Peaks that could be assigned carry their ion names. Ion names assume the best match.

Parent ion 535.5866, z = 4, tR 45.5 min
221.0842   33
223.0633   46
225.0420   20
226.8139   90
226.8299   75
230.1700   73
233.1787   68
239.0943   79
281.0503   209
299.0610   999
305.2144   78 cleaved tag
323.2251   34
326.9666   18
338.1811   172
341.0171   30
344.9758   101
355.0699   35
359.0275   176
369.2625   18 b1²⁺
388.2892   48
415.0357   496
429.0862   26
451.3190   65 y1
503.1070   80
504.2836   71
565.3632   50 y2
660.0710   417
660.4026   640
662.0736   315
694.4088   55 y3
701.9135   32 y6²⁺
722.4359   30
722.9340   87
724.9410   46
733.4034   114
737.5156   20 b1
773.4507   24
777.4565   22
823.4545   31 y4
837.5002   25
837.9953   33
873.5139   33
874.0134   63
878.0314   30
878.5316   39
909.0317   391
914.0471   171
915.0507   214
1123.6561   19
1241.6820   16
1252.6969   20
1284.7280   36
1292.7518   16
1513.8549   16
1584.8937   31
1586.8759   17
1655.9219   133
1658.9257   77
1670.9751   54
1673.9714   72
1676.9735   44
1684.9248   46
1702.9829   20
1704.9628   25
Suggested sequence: (+304.21)-K(+304.21)K(+304.21)FEENK(+304.21), very likely, 90%
Modified residues: a TMTpro tag on the N-terminus, a TMTpro tag on K1, a TMTpro tag on K2 and a TMTpro tag on K7
Mass error: -1.5 ppm
Explained intensity: 5%
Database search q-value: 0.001
Taxon: Bdellovibrio bacteriovorus
Order not shown by the fragments: K2-F3

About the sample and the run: Derived from Bdellovibrio bacteriovorus HD100. Sample details: strain: HD100 and K-12 MG1655; material: cell pellet; genotype: wild type; medium: Ca/HEPES buffer. Digestion of the proteins employed trypsin. Measured on Orbitrap Fusion Lumos.